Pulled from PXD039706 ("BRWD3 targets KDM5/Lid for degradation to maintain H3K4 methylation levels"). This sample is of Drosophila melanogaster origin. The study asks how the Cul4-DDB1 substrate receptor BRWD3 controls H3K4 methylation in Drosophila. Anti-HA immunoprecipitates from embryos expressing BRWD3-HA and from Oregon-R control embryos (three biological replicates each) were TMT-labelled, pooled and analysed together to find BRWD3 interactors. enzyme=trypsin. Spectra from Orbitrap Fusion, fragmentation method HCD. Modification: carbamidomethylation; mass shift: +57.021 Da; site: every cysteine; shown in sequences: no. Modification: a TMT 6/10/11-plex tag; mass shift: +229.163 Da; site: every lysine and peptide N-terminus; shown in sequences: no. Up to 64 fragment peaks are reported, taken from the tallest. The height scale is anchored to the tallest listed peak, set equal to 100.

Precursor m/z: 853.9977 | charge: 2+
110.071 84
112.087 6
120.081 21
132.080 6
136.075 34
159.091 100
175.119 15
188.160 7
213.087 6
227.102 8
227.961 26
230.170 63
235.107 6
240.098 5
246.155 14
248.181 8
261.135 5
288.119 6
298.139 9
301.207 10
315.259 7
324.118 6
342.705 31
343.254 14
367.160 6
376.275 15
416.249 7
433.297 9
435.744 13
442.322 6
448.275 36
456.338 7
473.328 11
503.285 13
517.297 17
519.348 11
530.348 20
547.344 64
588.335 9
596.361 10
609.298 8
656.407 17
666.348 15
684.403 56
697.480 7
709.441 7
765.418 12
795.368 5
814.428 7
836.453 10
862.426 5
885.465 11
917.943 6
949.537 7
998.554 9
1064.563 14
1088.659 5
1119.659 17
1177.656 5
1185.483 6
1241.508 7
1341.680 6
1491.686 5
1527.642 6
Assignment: WTAPEAIIYGK
Confidence in the match: secure
Chemical formula: C76[13C]8H129N15[15N]2O20
Calculated monoisotopic mass: 1705.9809 Da
Mass error: -0.0 ppm
Cleavages seen: 9 of 10
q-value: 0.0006
From protein: Tyrosine-protein kinase Src64B (Src64B, P00528)
Location: 446-456
Species: Drosophila melanogaster
Neutral mass: 1705.981 Da
Residues the ladder does not order: P4-E5
Assignments:
136.075,immonium Y
159.091,immonium W
230.170,whole tag
298.139,internal APE
376.275,y1
416.249,b1
433.297,y2
517.297,b2
588.335,b3
596.361,y3
709.441,y4
814.428,b5
885.465,b6
998.554,b7
1119.659,y8